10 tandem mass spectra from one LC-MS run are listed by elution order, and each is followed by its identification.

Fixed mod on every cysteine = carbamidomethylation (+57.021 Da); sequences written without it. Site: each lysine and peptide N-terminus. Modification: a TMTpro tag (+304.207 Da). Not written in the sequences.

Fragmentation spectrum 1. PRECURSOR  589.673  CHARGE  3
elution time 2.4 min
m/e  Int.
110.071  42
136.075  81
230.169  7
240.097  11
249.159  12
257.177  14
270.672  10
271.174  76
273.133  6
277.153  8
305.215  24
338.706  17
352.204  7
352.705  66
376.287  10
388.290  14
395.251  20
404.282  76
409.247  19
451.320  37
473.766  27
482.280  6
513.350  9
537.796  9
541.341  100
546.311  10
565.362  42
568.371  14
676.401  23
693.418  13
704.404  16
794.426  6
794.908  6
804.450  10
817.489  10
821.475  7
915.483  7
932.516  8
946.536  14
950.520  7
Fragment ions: 451.320 [y1] | 565.362 [y2] | 693.418 [y3] | 821.475 [y4] | 950.520 [y5] | 404.282 [b1] | 541.341 [b2] | 271.174 [b2^2+] | 704.404 [b3] | 352.705 [b3^2+] | 817.489 [b4] | 409.247 [b4^2+] | 946.536 [b5] | 473.766 [b5^2+] | 537.796 [b6^2+] | 804.450 [y4-NH3] | 932.516 [y5-H2O] | 376.287 [a1] | 513.350 [a2] | 676.401 [a3] | 249.159 [int. YL-CO] | 277.153 [int. YL] | 110.071 [imm(H)] | 136.075 [imm(Y)] | 305.215 [cleaved tag]
Putative peptide: VHYLEQQNK
Match confidence: 99%
Matched intensity: 83%

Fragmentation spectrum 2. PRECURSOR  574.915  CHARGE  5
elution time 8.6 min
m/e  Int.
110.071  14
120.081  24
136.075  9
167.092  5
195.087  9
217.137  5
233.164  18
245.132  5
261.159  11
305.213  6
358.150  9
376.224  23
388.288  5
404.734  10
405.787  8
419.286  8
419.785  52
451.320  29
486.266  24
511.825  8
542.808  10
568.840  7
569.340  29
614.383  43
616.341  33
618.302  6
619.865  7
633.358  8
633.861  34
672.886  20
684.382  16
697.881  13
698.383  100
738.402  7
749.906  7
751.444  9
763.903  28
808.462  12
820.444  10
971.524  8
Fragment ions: 451.320 [y1] | 614.383 [y2] | 751.444 [y3] | 376.224 [y3^2+] | 808.462 [y4] | 404.734 [y4^2+] | 971.524 [y5] | 486.266 [y5^2+] | 542.808 [y6^2+] | 616.341 [y7^2+] | 672.886 [y8^2+] | 738.402 [y9^2+] | 419.785 [b2^2+] | 511.825 [b4^2+] | 569.340 [b5^2+] | 633.861 [b6^2+] | 698.383 [b7^2+] | 763.903 [b8^2+] | 820.444 [b9^2+] | 167.092 [int. GH-CO] | 195.087 [int. GH] | 217.137 [int. ML-CO] | 233.164 [int. LF-CO] | 245.132 [int. ML] | 261.159 [int. LF] | 358.150 [int. YGH] | 110.071 [imm(H)] | 120.081 [imm(F)] | 136.075 [imm(Y)] | 305.213 [cleaved tag]
Putative peptide: TKPSDEEMLFIYGHYK
Match confidence: 99%
Matched intensity: 88%

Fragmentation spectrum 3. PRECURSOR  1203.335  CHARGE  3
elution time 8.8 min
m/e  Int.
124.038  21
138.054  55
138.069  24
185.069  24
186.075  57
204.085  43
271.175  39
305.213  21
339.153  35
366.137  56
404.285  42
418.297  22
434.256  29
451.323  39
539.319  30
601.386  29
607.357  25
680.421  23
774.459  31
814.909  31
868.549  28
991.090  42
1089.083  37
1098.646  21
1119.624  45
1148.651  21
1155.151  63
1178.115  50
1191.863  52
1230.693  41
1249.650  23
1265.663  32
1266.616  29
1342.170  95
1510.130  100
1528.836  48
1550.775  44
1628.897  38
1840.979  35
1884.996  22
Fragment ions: 680.421 [y3] | 1119.624 [y7] | 868.549 [b2] | 814.909 [b9^2+] | 305.213 [cleaved tag]
Putative peptide: KMEEICGGDKPFLAPNDLQTK
Match confidence: 90%
Matched intensity: 10%

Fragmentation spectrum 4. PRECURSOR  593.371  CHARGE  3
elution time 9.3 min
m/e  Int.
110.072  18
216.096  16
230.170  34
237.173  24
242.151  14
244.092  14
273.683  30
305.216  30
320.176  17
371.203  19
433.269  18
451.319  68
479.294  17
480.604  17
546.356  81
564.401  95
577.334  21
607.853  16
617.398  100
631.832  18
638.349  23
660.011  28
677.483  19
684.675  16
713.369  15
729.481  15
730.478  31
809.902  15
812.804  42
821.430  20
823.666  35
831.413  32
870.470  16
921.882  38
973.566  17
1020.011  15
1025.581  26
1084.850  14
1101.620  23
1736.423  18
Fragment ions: 451.319 [y1] | 564.401 [y2] | 677.483 [y3] | 433.269 [b1] | 546.356 [b2] | 617.398 [b3] | 730.478 [b4] | 973.566 [b6] | 1101.620 [b7] | 216.096 [int. QD-CO] | 242.151 [int. LQ] | 244.092 [int. QD] | 305.216 [cleaved tag]
Putative peptide: QIALQDQLLK
Match confidence: 99%
Matched intensity: 47%

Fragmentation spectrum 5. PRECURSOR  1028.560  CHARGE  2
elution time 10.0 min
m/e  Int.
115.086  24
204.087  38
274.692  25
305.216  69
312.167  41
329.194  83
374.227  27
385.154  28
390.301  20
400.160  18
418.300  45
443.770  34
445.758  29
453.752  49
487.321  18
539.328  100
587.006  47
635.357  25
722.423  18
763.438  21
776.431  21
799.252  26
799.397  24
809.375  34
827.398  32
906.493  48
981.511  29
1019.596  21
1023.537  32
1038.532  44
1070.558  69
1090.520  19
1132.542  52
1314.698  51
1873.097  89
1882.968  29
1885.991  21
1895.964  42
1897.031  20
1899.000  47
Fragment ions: 329.194 [y3] | 539.328 [y5] | 418.300 [b1] | 906.493 [b5] | 1019.596 [b6] | 312.167 [y3-NH3] | 487.321 [b2-H2O] | 390.301 [a1] | 305.216 [cleaved tag]
Putative peptide: LSWSQLGGSPAEPIPGR
Match confidence: 90%
Matched intensity: 30%

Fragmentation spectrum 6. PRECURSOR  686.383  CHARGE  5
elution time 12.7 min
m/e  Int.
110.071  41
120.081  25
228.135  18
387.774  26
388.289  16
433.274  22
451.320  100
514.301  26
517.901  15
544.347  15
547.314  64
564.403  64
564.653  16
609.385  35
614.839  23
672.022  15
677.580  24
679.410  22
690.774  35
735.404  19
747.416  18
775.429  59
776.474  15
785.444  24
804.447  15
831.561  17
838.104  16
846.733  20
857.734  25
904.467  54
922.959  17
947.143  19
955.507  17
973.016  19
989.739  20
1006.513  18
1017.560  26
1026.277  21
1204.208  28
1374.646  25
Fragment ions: 451.320 [y1] | 564.403 [y2] | 387.774 [y4^2+] | 544.347 [y7^2+] | 785.444 [y18^3+] | 804.447 [y19^3+] | 433.274 [b1] | 547.314 [b2] | 775.429 [b4] | 904.467 [b5] | 1017.560 [b6] | 955.507 [b23^3+] | 228.135 [int. NL] | 110.071 [imm(H)] | 120.081 [imm(F)]
Putative peptide: QNLDELGIGTYHNIAFIHPDTPIIK
Match confidence: 90%
Matched intensity: 52%

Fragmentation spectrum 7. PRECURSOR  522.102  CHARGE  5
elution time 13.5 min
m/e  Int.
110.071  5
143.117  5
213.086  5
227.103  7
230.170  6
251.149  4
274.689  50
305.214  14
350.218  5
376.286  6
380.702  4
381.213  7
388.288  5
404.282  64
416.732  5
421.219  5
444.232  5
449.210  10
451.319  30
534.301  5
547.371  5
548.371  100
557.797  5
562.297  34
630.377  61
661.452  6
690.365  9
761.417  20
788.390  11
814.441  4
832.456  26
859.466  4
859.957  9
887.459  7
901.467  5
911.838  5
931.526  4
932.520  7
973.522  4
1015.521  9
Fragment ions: 451.319 [y1] | 548.371 [y2] | 274.689 [y2^2+] | 661.452 [y3] | 404.282 [b1] | 630.377 [b3] | 761.417 [b4] | 832.456 [b5] | 931.526 [b6] | 690.365 [b10^2+] | 859.957 [b13^2+] | 973.522 [b15^2+] | 814.441 [b5-H2O] | 376.286 [a1] | 213.086 [int. PD] | 227.103 [int. PE] | 251.149 [int. HL] | 350.218 [int. VHL] | 449.210 [int. PDVH] | 562.297 [int. PDVHL] | 110.071 [imm(H)] | 305.214 [cleaved tag]
Putative peptide: VPEMAVPDVHLPEVQLPK
Match confidence: 99%
Matched intensity: 82%

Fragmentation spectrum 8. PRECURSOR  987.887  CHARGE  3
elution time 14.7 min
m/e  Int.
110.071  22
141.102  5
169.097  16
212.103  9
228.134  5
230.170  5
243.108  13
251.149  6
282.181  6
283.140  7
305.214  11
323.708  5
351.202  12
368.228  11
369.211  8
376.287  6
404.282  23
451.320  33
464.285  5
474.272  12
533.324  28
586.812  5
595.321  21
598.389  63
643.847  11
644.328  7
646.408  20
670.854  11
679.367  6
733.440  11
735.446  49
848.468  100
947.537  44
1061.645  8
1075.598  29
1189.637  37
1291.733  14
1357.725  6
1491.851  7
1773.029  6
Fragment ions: 451.320 [y1] | 598.389 [y2] | 735.446 [y3] | 368.228 [y3^2+] | 1061.645 [y6] | 1291.733 [y8] | 1491.851 [y10] | 1773.029 [y13] | 404.282 [b1] | 533.324 [b2] | 646.408 [b3] | 733.440 [b4] | 848.468 [b5] | 947.537 [b6] | 1075.598 [b7] | 1189.637 [b8] | 1357.725 [b10] | 376.287 [a1] | 141.102 [int. PA-CO] | 169.097 [int. PA] | 212.103 [int. NP] | 228.134 [int. VQ] | 243.108 [int. QN] | 251.149 [int. LH] | 282.181 [int. PAI] | 283.140 [int. NPA] | 369.211 [int. PAIS] | 110.071 [imm(H)] | 305.214 [cleaved tag]
Putative peptide: VELSDVQNPAISITENVLHFK
Match confidence: 99%
Matched intensity: 86%

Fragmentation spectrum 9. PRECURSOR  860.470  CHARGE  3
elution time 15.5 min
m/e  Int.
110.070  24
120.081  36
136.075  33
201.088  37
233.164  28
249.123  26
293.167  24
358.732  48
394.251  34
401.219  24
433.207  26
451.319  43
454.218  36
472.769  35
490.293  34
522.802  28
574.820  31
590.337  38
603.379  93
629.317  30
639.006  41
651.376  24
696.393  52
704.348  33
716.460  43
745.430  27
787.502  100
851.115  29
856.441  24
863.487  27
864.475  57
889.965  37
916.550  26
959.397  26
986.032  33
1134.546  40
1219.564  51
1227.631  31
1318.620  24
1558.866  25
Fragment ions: 451.319 [y1] | 490.293 [b2] | 603.379 [b3] | 716.460 [b4] | 787.502 [b5] | 916.550 [b6] | 433.207 [int. LGFD] | 120.081 [imm(F)]
Putative peptide: GQLLAEQLGFDFFEASAK
Match confidence: 90%
Matched intensity: 28%

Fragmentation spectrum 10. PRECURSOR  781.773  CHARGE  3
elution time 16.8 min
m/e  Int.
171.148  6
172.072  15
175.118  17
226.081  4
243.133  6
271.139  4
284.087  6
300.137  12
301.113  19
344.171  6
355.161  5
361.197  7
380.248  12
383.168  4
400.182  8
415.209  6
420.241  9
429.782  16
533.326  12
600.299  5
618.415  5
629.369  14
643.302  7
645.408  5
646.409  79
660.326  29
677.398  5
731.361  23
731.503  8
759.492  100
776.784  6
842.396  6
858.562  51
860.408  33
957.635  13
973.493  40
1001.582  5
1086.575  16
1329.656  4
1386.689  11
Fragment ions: 175.118 [y1] | 361.197 [y2] | 660.326 [y5] | 731.361 [y6] | 860.408 [y7] | 973.493 [y8] | 1086.575 [y9] | 1329.656 [y11] | 1386.689 [y12] | 420.241 [b1] | 533.326 [b2] | 646.409 [b3] | 759.492 [b4] | 858.562 [b5] | 957.635 [b6] | 344.171 [y2-NH3] | 415.209 [y3-NH3] | 643.302 [y5-NH3] | 842.396 [y7-H2O] | 618.415 [a3] | 731.503 [a4] | 172.072 [int. GN] | 243.133 [int. EI] | 271.139 [int. VGN] | 300.137 [int. APM] | 301.113 [int. GNE] | 400.182 [int. VGNE]
Putative peptide: DILIVVGNEIIEAPMAWR
Match confidence: 99%
Matched intensity: 85%

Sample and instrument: Organism(s): Homo sapiens. Experimental condition: run type: fraction series; material: spinal cord tissue; extract: high-pH reversed-phase peptide fraction; fraction: 05. Peptides were generated by digestion with trypsin. Spectra were acquired by HCD fragmentation; the instrument was Orbitrap Astral.